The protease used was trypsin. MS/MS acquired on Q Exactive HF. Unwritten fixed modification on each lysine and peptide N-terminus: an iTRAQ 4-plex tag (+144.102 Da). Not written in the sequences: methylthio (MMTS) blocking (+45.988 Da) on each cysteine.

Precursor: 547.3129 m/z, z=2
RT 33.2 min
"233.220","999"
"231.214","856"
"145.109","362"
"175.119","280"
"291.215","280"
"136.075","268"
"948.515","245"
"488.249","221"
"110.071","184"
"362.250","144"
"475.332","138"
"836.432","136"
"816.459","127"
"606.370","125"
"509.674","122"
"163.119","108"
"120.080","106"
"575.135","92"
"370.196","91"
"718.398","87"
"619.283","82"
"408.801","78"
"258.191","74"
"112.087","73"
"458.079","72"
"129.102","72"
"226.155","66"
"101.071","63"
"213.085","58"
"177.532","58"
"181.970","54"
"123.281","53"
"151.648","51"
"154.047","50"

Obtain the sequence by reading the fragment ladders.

Since the precursor at m/z 547.3129 has charge 2+, its neutral mass is 1092.611 Da.

Start at 19.018 (water plus a proton) and follow the y series from the C-terminus:
y1 291.215: +272.197 = K(+144.10)
y2 362.250: +71.035 = A
y3 475.332: +113.082 = L/I
y4 606.370: +131.038 = M
y6 836.432: +230.062 = a mass that would fit D + D
Whole peptide (MH+) minus the last y ion: 257.19 = L/I with the terminal +144.10

b fragments, read from the N-terminus, starting with one proton (1.007):
b1 258.191: +257.184 = L/I with the terminal +144.10
b3 488.249: +230.058 = a mass that would fit D + D
b4 619.283: +131.034 = M
Gap from the last b ion to MH+ - H2O: 456.32 = a gap of unknown composition

So far the sequence reads L[gap 230.058]MLAK, with masses in place of the unread parts. Leu and Ile weigh the same, so both are written L.

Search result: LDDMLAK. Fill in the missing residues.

DD weighs 230.054, for the gap of 230.058.
Total: 1092.609 Da calculated, 1092.611 Da from the precursor.

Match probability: 99%
Assigned peaks: 291.215: y1, 362.250: y2, 475.332: y3, 606.370: y4, 836.432: y6, 258.191: b1, 488.249: b3, 619.283: b4, 145.109: cleaved tag